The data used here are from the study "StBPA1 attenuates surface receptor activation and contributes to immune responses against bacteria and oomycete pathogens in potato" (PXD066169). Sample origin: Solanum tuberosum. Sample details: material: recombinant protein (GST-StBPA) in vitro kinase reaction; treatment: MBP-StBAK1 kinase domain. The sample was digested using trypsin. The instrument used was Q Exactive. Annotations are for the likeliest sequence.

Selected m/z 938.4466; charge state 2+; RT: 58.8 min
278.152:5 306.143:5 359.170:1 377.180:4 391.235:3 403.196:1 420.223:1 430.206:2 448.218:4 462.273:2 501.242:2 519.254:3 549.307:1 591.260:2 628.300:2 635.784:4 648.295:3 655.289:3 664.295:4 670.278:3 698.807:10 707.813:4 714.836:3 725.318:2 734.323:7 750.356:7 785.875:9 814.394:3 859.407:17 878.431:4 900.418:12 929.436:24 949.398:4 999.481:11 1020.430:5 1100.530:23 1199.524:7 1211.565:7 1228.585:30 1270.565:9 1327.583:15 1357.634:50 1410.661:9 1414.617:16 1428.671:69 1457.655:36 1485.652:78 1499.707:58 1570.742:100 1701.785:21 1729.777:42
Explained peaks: none
Suggested sequence: no peptide assigned
Precursor neutral mass: 1874.879 Da